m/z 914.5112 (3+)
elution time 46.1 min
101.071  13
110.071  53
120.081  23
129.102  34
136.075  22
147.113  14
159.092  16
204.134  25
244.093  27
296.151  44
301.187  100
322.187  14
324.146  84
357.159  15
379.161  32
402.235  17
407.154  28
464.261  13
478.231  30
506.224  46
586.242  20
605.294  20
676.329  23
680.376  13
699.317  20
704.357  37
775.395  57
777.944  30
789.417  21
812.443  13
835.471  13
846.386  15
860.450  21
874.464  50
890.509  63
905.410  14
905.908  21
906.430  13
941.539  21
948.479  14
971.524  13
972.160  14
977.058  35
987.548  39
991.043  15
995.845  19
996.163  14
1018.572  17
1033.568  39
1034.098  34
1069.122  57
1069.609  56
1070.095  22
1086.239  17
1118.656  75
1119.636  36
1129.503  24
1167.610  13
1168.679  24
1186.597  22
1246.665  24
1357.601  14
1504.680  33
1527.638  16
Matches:
* AGDYVVALAIVDPQKTLLVASENGLGK - 99%
Calculated monoisotopic mass: 2740.5011 Da | Precursor error: +3.9 ppm | Matched intensity: 43% | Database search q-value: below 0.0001 | Neutral mass: 2740.512 Da
Peak labels:
101.071  13 = a2
110.071  53 = ?
120.081  23 = ?
129.102  34 = y1-H2O
136.075  22 = imm Y
147.113  14 = y1
159.092  16 = ?
204.134  25 = y2
244.093  27 = b3
296.151  44 = ?
301.187  100 = ?
322.187  14 = ?
324.146  84 = ?
357.159  15 = ?
379.161  32 = a4
402.235  17 = ?
407.154  28 = b4
464.261  13 = ?
478.231  30 = a5
506.224  46 = b5
586.242  20 = ?
605.294  20 = b6
676.329  23 = b7
680.376  13 = ?
699.317  20 = ?
704.357  37 = y7
775.395  57 = y8
777.944  30 = y15++
789.417  21 = b8
812.443  13 = b16-H2O++
835.471  13 = y16++
846.386  15 = ?
860.450  21 = b9
874.464  50 = y9
890.509  63 = ?
905.410  14 = ?
905.908  21 = ?
906.430  13 = ?
941.539  21 = y18++
948.479  14 = ?
971.524  13 = ?
972.160  14 = ?
977.058  35 = y19++
987.548  39 = y10
991.043  15 = ?
995.845  19 = ?
996.163  14 = ?
1018.572  17 = ?
1033.568  39 = ?
1034.098  34 = ?
1069.122  57 = y21++
1069.609  56 = ?
1070.095  22 = ?
1086.239  17 = ?
1118.656  75 = y22++
1119.636  36 = ?
1129.503  24 = ?
1167.610  13 = ?
1168.679  24 = ?
1186.597  22 = ?
1246.665  24 = ?
1357.601  14 = ?
1504.680  33 = ?
1527.638  16 = ?
Likely co-fragmented peptide: HWFDIFTDNCFTPGK (2+), giving y3 301.187, b2 324.146, y4 402.235, b4 586.242, y10 1129.503, y13 1504.680, b12 1527.638

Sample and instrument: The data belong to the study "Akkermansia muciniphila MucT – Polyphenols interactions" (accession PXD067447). Taxonomy: Akkermansia muciniphila ATCC BAA-835. Sample conditions: strain: MucT (ATCC BAA-835); material: cells; medium: basal medium; treatment: vehicle control; time: 12 h. Proteolytic enzyme: trypsin. MS/MS on Orbitrap Exploris 480, fragmentation by HCD.